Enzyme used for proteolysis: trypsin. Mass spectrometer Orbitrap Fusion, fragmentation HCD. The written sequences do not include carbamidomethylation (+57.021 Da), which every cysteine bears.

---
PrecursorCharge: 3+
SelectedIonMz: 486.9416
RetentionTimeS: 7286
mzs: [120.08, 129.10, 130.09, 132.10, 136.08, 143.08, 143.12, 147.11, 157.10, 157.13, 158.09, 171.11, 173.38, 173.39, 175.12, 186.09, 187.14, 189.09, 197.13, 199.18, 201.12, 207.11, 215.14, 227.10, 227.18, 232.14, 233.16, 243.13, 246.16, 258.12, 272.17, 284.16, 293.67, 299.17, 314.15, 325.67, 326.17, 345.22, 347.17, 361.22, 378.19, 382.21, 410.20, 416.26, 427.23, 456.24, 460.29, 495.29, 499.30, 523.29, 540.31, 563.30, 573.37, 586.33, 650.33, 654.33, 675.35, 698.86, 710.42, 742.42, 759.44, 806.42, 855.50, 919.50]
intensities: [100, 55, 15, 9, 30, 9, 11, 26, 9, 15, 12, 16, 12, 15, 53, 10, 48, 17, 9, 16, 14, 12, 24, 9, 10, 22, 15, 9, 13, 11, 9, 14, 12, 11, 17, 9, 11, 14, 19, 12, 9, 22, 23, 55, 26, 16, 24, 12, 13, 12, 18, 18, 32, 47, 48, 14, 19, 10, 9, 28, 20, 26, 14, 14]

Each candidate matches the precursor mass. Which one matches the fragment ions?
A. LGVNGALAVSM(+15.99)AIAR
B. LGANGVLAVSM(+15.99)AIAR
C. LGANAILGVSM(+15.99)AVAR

LGANAILGVSM(+15.99)AVAR, choice C.

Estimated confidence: high
Fragment matches: 143.12 (a2+); 158.09 (y1-NH3+); 171.11 (b2+); 175.12 (y1+); 246.16 (y2+); 293.67 (y6-CH4SO++); 299.17 (int(NAI)); 314.15 (int(GANA)); 325.67 (y6++); 345.22 (y3+); 410.20 (b5-NH3+); 416.26 (y4+); 427.23 (b5+); 499.30 (y5-CH4SO+); 523.29 (b6-NH3+); 540.31 (b6+); 563.30 (y5+); 586.33 (y6-CH4SO+); 650.33 (y6+); 710.42 (b8+); 742.42 (y8-CH4SO+); 806.42 (y8+); 855.50 (y9-CH4SO+); 919.50 (y9+)